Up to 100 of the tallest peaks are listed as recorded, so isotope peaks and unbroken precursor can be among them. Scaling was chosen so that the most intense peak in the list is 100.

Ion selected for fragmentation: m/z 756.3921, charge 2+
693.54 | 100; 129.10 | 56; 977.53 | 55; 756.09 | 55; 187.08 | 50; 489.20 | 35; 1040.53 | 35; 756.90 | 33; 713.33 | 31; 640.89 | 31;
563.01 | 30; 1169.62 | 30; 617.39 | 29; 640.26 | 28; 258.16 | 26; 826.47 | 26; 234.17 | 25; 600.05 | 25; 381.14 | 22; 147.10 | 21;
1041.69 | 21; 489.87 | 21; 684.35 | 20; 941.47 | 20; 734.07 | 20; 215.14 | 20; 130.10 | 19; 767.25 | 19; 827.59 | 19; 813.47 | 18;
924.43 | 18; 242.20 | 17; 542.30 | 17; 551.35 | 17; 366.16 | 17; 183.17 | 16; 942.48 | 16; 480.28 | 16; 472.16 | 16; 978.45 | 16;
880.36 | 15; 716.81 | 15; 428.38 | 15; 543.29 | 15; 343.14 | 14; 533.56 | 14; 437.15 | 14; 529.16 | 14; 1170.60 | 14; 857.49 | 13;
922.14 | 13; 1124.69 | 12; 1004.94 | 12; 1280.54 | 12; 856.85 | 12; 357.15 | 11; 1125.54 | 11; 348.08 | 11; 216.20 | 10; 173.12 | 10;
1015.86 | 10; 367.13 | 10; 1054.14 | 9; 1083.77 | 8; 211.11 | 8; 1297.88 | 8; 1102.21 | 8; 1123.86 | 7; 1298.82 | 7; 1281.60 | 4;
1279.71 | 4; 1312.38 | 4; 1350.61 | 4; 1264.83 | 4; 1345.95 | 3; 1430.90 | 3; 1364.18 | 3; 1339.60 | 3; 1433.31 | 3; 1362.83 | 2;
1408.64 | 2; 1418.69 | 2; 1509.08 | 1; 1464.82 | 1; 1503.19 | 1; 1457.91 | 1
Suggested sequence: TLQEVQEGFVFSK
Probability: 99%
Modified residues: none; Theoretical neutral mass: 1510.7668 Da; Intensity explained: 28%; Cleavages seen: 10 of 12; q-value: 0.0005; Taxon: Mus musculus; Precursor neutral mass: 1510.770 Da
Matched peaks: y1-H2O (129.10), a2 (187.08), y9 (1040.53), y10 (1169.62), y2 (234.17), y3 (381.14), y1 (147.10), y9 M+1 (1041.69), y6 (684.35), y8 (941.47), b2 (215.14), y7 (813.47), y8-NH3 (924.43), y4 (480.28), b4 (472.16), b3 (343.14), y10 M+1 (1170.60), y11-H2O (1279.71)

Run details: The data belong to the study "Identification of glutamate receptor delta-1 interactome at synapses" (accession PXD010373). Sample organism: Mus musculus. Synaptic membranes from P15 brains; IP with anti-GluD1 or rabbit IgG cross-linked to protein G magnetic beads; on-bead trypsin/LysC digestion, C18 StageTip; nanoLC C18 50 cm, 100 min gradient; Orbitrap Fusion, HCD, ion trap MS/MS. Sample details: strain: Swiss; material: brain synaptic membrane fraction; time: postnatal day 15; extract: immunoprecipitation, on-bead tryptic digest. Protease: trypsin. Fragment spectra were generated by HCD and measured on Orbitrap Fusion Lumos. The fragment scans are low resolution (about ±0.5 m/z).